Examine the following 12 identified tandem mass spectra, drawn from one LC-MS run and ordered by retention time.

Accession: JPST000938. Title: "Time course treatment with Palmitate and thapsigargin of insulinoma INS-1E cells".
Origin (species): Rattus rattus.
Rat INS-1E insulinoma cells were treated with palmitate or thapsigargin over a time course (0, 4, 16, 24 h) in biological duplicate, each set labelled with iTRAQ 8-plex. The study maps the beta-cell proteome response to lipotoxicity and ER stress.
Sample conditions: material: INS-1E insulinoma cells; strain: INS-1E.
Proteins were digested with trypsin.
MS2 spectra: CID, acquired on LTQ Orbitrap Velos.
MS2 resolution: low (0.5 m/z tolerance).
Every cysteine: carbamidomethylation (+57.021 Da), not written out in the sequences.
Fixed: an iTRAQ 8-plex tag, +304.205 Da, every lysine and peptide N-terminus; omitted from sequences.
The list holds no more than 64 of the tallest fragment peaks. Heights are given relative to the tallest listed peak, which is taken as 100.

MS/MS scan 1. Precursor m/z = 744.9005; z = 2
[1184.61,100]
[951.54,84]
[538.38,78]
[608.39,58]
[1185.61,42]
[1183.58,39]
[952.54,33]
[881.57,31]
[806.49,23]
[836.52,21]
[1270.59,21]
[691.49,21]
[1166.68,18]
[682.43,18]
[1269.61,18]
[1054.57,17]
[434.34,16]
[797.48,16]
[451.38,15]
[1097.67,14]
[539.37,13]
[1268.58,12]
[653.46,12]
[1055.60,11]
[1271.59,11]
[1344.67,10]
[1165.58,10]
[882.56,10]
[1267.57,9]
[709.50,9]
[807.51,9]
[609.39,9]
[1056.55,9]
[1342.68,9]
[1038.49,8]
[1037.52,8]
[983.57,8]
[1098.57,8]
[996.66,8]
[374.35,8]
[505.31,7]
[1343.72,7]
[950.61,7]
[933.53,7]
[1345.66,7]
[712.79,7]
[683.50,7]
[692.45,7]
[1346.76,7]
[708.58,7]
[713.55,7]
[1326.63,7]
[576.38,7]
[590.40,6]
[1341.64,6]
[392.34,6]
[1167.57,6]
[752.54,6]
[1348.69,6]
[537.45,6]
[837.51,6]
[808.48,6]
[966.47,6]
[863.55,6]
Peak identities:
451.38,y1
538.38,y2
653.46,y3
752.54,y4
881.57,y5
996.66,y6
1097.67,y7
392.34,b1
608.39,b3
836.52,b5
951.54,b6
1038.49,b7
434.34,y1-NH3
863.55,y5-H2O
590.40,b3-H2O
933.53,b6-H2O
539.37,y2+i
609.39,b3+i
837.51,b5+i
882.56,y5+i
952.54,b6+i
1098.57,y7+i
Likeliest peptide: STDEVDSK (99%)
Error: -4.3 ppm; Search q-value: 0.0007

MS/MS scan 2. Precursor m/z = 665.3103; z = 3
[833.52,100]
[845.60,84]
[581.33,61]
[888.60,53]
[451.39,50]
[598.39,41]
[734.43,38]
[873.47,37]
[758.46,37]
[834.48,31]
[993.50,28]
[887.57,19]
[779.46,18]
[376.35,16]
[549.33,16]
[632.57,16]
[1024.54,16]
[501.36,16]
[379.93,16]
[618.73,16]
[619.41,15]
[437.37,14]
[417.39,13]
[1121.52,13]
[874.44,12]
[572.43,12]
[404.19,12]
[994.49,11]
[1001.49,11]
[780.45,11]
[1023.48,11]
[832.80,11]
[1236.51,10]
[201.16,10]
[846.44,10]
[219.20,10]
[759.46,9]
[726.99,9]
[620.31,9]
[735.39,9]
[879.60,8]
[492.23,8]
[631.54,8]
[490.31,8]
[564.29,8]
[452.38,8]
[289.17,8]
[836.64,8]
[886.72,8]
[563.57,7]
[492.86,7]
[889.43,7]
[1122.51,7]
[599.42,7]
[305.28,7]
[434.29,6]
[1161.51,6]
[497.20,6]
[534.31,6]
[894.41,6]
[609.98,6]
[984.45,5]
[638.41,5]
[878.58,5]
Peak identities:
451.39,y1
598.39,y2
758.46,y3
379.93,y3^2
873.47,y4
437.37,y4^2
1001.49,y5
501.36,y5^2
1161.51,y6
581.33,y6^2
376.35,b1
490.31,b2
619.41,b3
734.43,b4
833.52,b5
417.39,b5^2
993.50,b6
497.20,b6^2
1121.52,b7
1236.51,b8
618.73,b8^2
434.29,y1-NH3
984.45,y5-NH3
572.43,y6-H2O^2
609.98,b8-H2O^2
452.38,y1+i
599.42,y2+i
735.39,b4+i
759.46,y3+i
834.48,b5+i
874.44,y4+i
994.49,b6+i
1122.51,b7+i
Likeliest peptide: ANEDVCQDCM[Oxidation]K (99%)
Error: -3.7 ppm; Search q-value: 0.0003

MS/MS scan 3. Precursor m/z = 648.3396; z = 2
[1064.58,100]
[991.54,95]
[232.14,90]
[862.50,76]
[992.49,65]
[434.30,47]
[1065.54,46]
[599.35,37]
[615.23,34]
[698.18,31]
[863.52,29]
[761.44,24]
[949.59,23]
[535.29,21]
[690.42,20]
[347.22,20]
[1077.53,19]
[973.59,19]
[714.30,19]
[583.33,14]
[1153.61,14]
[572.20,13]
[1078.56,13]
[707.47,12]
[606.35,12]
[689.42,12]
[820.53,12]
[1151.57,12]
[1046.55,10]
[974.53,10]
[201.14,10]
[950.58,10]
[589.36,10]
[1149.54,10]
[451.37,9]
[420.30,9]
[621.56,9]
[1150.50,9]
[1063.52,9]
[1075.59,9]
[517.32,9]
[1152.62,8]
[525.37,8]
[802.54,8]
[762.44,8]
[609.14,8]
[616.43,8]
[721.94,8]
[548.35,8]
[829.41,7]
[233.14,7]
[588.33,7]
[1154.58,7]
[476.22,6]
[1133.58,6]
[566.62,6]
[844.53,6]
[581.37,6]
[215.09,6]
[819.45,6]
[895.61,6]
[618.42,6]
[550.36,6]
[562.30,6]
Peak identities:
232.14,y2
347.22,y3
476.22,y4
589.36,y5
690.42,y6
761.44,y7
862.50,y8
434.30,b1
535.29,b2
606.35,b3
707.47,b4
820.53,b5
949.59,b6
1064.58,b7
215.09,y2-NH3
844.53,y8-H2O
517.32,b2-H2O
588.33,b3-H2O
689.42,b4-H2O
802.54,b5-H2O
1046.55,b7-H2O
762.44,y7+i
863.52,y8+i
950.58,b6+i
1065.54,b7+i
Likeliest peptide: ETATLEDGR (99%)
Error: -1.9 ppm; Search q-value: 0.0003

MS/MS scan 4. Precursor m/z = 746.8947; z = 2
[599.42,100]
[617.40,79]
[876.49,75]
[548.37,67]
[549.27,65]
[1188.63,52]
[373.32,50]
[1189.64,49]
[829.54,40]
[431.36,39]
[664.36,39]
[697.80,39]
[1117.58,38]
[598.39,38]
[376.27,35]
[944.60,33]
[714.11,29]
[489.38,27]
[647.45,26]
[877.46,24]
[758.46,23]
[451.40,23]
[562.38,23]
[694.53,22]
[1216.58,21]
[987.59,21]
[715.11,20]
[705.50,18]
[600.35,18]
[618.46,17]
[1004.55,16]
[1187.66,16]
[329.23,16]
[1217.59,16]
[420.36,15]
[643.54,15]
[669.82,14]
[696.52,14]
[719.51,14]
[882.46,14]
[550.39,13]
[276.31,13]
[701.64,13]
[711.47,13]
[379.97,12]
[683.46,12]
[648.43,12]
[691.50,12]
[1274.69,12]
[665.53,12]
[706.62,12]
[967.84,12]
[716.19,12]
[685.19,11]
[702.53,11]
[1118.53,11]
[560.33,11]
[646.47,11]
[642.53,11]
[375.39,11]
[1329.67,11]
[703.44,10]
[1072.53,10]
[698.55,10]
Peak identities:
664.36,y6
876.49,y8
1004.55,y9
1117.58,y10
376.27,b1
489.38,b2
617.40,b3
829.54,b5
944.60,b6
599.42,b3-H2O
696.52,b4-H2O
618.46,b3+i
665.53,y6+i
877.46,y8+i
1118.53,y10+i
Likeliest peptide: ALQPDDSTVSR (99%)
Error: -5.9 ppm; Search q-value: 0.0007

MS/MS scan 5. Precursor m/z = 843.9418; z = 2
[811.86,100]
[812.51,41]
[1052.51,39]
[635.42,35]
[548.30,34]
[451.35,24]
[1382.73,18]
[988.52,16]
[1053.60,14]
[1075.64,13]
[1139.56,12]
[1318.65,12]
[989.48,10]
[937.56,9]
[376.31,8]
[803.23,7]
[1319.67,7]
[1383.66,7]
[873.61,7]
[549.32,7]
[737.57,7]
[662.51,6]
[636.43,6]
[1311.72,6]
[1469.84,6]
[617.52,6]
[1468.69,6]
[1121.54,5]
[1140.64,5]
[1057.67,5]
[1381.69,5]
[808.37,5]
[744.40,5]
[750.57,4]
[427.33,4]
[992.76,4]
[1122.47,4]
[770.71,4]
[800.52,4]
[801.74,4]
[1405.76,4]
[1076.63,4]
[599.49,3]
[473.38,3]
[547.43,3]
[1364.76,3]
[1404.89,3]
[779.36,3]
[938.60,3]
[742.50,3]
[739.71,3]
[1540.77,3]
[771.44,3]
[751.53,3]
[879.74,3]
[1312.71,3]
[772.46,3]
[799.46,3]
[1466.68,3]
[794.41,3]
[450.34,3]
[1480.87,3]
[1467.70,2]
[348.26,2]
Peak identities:
451.35,y1
635.42,y3
750.57,y4
1311.72,y9
376.31,b1
808.37,b5
937.56,b6
1052.51,b7
348.26,a1
548.30,b3 or y2
1139.56,b8 or y7
636.43,y3+i
938.60,b6+i
1053.60,b7+i
1312.71,y9+i
Likeliest peptide: AGDM[Oxidation]LEDSPK (99%)
Error: -3.9 ppm; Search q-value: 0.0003

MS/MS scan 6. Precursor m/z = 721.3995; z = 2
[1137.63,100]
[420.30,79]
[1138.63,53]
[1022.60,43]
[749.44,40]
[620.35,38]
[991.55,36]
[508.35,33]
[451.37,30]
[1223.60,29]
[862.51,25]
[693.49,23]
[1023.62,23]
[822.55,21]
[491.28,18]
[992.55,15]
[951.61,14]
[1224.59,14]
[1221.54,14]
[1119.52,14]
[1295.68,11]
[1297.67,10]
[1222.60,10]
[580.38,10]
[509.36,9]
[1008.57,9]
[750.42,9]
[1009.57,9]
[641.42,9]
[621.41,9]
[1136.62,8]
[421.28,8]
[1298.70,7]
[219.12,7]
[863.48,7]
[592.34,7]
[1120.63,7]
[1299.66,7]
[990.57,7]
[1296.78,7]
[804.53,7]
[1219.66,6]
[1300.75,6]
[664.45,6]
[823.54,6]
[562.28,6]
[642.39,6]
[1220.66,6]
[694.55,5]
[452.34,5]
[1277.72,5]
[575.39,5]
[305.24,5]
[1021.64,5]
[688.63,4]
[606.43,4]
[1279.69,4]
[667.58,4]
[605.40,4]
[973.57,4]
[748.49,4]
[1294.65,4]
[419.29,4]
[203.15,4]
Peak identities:
451.37,y1
580.38,y2
693.49,y3
822.55,y4
951.61,y5
1022.60,y6
420.30,b1
491.28,b2
620.35,b3
749.44,b4
862.51,b5
991.55,b6
804.53,y4-H2O
973.57,b6-H2O
592.34,a3
421.28,b1+i
452.34,y1+i
621.41,b3+i
694.55,y3+i
750.42,b4+i
823.54,y4+i
863.48,b5+i
992.55,b6+i
1023.62,y6+i
Likeliest peptide: DAEELEK (99%)
Error: -5.3 ppm; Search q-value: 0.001

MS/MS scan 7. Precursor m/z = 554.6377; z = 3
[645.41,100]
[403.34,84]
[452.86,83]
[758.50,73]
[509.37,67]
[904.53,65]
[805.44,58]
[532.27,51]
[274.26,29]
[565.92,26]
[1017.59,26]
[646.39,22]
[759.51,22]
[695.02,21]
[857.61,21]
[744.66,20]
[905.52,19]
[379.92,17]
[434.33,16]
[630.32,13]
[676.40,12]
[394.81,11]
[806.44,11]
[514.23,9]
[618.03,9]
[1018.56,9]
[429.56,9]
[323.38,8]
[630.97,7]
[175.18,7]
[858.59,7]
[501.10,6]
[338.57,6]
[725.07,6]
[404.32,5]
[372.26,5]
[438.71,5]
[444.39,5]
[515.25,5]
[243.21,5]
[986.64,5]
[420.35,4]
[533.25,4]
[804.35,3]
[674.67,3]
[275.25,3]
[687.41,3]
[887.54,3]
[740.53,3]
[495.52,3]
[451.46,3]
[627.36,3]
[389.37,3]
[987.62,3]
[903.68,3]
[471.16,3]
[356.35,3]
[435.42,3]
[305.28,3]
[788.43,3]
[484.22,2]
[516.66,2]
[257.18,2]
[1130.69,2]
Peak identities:
175.18,y1
274.26,y2
403.34,y3
532.27,y4
645.41,y5
323.38,y5^2
758.50,y6
379.92,y6^2
857.61,y7
429.56,y7^2
986.64,y8
434.33,b1
676.40,b3
805.44,b4
904.53,b5
452.86,b5^2
1017.59,b6
509.37,b6^2
1130.69,b7
565.92,b7^2
630.32,b8^2
695.02,b9^2
744.66,b10^2
257.18,y2-NH3
514.23,y4-H2O
627.36,y5-H2O
740.53,y6-H2O
420.35,y7-H2O^2
788.43,b4-NH3
887.54,b5-NH3
404.32,y3+i
435.42,b1+i
533.25,y4+i
646.39,y5+i
759.51,y6+i
806.44,b4+i
858.59,y7+i
905.52,b5+i
987.62,y8+i
1018.56,b6+i
Likeliest peptide: ENQEVILEEVR (99%)
Error: -1.6 ppm; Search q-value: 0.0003

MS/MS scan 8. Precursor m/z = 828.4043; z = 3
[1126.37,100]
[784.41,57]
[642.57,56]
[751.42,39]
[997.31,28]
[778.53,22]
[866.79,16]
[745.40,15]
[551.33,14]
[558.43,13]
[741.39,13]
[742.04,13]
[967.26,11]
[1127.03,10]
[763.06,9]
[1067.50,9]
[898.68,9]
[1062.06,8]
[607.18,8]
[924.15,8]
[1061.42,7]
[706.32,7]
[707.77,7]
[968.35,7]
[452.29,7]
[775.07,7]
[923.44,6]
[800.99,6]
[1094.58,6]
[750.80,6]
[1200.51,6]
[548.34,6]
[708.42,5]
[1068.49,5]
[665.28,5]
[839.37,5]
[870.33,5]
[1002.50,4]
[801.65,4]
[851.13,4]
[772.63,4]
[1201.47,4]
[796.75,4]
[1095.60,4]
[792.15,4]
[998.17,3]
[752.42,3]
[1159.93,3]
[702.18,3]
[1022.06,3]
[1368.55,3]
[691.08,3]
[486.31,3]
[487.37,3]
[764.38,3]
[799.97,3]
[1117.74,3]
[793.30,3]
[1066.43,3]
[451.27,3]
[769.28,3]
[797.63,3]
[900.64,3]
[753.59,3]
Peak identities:
839.37,y7
1002.50,y8
1200.51,y10
1368.55,y12
763.06,y13^2
967.26,y17^2
452.29,b1
551.33,b2
745.40,b4
558.43,b7^2
607.18,b8^2
642.57,b9^2
691.08,b10^2
741.39,b11^2
866.79,b13^2
923.44,b14^2
997.31,b15^2
1126.37,b17^2
1201.47,y10+i
Likeliest peptide: FVPPVDRPAPTYSNM[Oxidation]EEVD (99%)
Error: -3.3 ppm; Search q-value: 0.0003

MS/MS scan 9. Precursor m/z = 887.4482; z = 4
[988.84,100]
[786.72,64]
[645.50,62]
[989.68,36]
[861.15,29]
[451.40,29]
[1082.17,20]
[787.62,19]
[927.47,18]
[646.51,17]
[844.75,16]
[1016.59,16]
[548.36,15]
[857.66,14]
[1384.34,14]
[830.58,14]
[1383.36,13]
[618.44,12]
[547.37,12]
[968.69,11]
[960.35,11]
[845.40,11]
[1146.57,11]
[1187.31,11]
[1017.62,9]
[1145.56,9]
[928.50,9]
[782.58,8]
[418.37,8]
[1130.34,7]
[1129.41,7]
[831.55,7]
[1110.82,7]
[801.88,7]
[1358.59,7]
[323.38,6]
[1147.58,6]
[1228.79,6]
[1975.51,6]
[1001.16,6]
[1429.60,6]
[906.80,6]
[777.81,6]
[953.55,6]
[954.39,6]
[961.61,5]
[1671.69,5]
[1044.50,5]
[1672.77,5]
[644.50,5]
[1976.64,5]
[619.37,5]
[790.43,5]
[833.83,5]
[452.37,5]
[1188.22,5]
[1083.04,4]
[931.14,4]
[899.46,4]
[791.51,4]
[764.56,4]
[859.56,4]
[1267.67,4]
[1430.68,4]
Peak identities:
451.40,y1
548.36,y2
645.50,y3
323.38,y3^2
782.58,y4
786.72,y11^2
844.75,y19^3
418.37,b1
547.37,b2
618.44,b3
830.58,b5
1016.59,b7
1145.56,b8
857.66,b13^2
931.14,b14^2
988.84,b15^2
1187.31,b19^2
1383.36,b22^2
764.56,y4-H2O
1228.79,b20-H2O^2
452.37,y1+i
619.37,b3+i
646.51,y3+i
831.55,b5+i
1017.62,b7+i
Likeliest peptide: LEAPDADELPRSDFDPGQDTYQHPPK (99%)
Error: +3.2 ppm; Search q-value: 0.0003

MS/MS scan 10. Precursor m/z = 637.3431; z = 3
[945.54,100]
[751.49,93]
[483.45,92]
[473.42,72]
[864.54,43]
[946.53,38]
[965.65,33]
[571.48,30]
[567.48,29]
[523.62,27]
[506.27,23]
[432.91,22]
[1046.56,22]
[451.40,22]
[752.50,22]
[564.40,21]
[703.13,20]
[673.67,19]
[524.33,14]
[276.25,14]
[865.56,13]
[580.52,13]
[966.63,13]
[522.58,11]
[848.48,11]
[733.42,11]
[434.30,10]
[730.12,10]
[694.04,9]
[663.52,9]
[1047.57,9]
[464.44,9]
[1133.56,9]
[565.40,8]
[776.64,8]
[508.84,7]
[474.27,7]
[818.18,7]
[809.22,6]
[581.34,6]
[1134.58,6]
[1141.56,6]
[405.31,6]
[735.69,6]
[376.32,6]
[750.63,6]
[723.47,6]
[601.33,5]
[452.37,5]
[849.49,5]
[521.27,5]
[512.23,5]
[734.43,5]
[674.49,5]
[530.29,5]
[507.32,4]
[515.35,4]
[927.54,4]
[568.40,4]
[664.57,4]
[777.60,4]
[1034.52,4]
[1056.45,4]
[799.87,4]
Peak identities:
276.25,y2
405.31,y3
506.27,y4
733.42,y6
848.48,y7
945.54,y8
473.42,y8^2
1046.56,y9
434.30,b1
751.49,b4
864.54,b5
432.91,b5^2
965.65,b6
483.45,b6^2
703.13,b10^2
818.18,b12^2
601.33,y5-H2O
927.54,y8-H2O
464.44,y8-H2O^2
571.48,y10-H2O^2
730.12,y13-H2O^2
694.04,b10-H2O^2
723.47,a4
580.52,y10^2 or b8-H2O^2
507.32,y4+i
734.43,y6+i
752.50,b4+i
849.49,y7+i
865.56,b5+i
946.53,y8+i
966.63,b6+i
1047.57,y9+i
Likeliest peptide: EFGILTPDNLTETR (99%)
Error: -1.3 ppm; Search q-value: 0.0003

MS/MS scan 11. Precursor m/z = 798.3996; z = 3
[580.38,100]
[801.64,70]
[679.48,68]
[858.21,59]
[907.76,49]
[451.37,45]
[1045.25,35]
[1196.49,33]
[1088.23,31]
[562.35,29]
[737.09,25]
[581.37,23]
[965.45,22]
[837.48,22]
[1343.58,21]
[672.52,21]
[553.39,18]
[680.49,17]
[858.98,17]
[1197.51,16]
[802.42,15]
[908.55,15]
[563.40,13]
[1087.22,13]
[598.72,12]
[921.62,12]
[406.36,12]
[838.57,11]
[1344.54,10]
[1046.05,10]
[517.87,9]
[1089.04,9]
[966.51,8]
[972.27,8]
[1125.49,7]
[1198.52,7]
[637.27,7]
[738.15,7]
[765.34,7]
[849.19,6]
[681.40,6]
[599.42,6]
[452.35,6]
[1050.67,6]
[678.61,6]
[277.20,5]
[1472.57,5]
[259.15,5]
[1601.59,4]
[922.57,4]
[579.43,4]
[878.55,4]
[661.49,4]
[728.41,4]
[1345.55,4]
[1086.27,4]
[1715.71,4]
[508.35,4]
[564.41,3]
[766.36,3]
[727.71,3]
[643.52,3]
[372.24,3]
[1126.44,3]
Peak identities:
451.37,y1
580.38,y2
679.48,y3
921.62,y5
1050.67,y6
599.42,y7^2
406.36,b1
837.48,b5
965.45,b6
1125.49,b7
1196.49,b8
598.72,b8^2
1343.58,b9
672.52,b9^2
1472.57,b10
737.09,b10^2
1601.59,b11
801.64,b11^2
858.21,b12^2
907.76,b13^2
972.27,b14^2
562.35,y2-H2O
661.49,y3-H2O
452.35,y1+i
581.37,y2+i
680.49,y3+i
838.57,b5+i
922.57,y5+i
966.51,b6+i
1126.44,b7+i
1197.51,b8+i
1344.54,b9+i
Likeliest peptide: TCDGVQCAFEELVEK (99%)
Error: -3.9 ppm; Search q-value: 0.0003

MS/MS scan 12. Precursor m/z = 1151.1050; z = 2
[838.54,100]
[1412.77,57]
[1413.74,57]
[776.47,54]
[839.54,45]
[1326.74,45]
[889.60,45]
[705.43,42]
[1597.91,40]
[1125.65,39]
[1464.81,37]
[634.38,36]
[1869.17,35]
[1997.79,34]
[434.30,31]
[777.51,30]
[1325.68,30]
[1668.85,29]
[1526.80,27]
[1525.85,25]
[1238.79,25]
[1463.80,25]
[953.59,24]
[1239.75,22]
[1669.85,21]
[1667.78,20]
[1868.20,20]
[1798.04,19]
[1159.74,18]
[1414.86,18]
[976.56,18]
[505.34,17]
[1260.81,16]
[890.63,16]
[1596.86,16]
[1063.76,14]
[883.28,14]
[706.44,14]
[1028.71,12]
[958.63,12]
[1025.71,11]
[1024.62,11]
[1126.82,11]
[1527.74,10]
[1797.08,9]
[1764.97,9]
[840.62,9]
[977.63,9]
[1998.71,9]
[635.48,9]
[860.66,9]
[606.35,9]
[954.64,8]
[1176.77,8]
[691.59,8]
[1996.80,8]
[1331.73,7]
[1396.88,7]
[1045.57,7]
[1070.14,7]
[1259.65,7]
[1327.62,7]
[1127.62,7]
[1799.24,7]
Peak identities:
691.59,y5
838.54,y6
953.59,y7
1024.62,y8
1125.65,y9
1238.79,y10
1325.68,y11
1412.77,y12
1525.85,y13
1596.86,y14
1667.78,y15
1797.08,y16
1868.20,y17
434.30,b1
505.34,b2
634.38,b3
705.43,b4
776.47,b5
889.60,b6
976.56,b7
1063.76,b8
1176.77,b9
1463.80,b12
958.63,b7-H2O
1045.57,b8-H2O
1259.65,b10-H2O
1331.73,b11-NH3
606.35,a3
635.48,b3+i
706.44,b4+i
777.51,b5+i
839.54,y6+i
890.63,b6+i
954.64,y7+i
977.63,b7+i
1126.82,y9+i
1239.75,y10+i
1413.74,y12+i
1526.80,y13+i
Likeliest peptide: EAEAALSSLTADFQQFLR (99%)
Error: -0.0 ppm; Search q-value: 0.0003